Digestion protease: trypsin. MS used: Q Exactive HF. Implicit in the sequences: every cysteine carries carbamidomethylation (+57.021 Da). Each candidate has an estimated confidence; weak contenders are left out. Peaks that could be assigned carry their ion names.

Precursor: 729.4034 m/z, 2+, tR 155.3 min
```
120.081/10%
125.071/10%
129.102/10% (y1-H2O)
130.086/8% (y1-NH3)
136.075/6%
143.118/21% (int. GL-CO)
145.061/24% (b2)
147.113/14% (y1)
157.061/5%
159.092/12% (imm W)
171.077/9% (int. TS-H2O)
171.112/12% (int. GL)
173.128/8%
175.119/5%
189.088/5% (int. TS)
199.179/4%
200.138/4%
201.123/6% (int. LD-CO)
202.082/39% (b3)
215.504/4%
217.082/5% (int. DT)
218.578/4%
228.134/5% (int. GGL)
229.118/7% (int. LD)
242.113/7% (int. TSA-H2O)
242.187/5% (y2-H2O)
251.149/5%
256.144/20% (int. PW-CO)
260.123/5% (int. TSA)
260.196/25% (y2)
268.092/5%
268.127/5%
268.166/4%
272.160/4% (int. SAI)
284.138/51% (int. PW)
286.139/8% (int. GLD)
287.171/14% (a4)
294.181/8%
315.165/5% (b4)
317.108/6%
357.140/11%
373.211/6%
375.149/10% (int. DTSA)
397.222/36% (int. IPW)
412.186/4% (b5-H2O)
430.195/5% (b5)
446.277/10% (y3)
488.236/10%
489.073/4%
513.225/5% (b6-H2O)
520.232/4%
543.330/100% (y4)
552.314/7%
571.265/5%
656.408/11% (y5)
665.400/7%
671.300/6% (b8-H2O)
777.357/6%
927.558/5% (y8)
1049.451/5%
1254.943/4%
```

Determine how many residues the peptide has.
The peptide has 14 residues.

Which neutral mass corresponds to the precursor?
Applying (m/z − 1.00728) × 2 yields 1456.792 Da.

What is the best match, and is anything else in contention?
SGGLDTSAIIPWLK
Match confidence: 99%

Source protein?
Argininosuccinate synthase (argG, B4F1G8, Proteus mirabilis), residues 13 to 26.

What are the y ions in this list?
y1, y2, y3, y4, y5 and y8.

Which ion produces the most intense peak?
The annotation at m/z 543.330 is y4, which stands for the last 4 residues (PWLK), charge 1+.